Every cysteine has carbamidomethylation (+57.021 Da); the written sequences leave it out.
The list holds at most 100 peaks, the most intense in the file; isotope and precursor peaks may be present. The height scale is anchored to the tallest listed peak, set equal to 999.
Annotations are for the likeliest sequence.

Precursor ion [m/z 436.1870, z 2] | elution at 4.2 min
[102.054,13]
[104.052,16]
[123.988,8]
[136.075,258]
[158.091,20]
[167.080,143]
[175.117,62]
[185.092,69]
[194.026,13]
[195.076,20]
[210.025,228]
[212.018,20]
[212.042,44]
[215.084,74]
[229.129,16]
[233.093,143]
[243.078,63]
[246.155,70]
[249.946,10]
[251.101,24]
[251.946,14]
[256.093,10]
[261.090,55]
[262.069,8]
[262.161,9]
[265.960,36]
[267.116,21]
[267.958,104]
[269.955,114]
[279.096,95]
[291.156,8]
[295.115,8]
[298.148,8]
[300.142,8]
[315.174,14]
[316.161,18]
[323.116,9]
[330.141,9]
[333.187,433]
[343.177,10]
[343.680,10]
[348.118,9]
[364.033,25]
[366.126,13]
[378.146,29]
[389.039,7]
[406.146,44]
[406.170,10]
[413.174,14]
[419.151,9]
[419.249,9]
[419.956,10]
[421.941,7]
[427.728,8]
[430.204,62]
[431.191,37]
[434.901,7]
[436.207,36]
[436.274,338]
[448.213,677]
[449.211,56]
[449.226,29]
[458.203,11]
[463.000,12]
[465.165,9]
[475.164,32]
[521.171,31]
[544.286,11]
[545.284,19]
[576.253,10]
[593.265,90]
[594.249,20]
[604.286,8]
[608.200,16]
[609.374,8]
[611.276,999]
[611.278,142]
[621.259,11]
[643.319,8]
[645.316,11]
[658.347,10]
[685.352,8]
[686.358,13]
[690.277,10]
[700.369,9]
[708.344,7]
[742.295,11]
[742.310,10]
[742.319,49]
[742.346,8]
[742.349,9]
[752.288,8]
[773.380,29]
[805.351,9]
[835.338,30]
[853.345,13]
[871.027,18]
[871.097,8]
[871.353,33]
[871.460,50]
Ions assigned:
- y1, 175.117
- y2, 246.155
- y3, 333.187
- y4, 448.213
- y5, 611.278
- y6, 742.319
- b2, 261.090
- y1-NH3, 158.091
- y2-NH3, 229.129
- y3-H2O, 315.174
- y3-NH3, 316.161
- y4-H2O, 430.204
- y4-NH3, 431.191
- y5-H2O, 593.265
- y5-NH3, 594.249
- b2-H2O, 243.078
- b3-H2O, 406.146
- b4-H2O, 521.171
- b5-H2O, 608.200
- a1, 102.054
- a2, 233.093
- internal-YD-CO, 251.101
- internal-YD, 279.096
- internal-YDS-H2O, 348.118
- internal-YDS, 366.126
- imm(M), 104.052
- imm(Y), 136.075
Best hit: EMYDSAR - 99%
Mods: none | Bond coverage: 6 of 6 | Precursor neutral mass: 870.359 Da | Order not shown by the fragments: none

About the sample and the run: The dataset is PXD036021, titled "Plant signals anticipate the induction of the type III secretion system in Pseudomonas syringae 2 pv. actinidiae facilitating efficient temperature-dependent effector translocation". Sample: Pseudomonas syringae. Enzyme used for proteolysis: trypsin. Instrument of acquisition: TripleTOF 5600.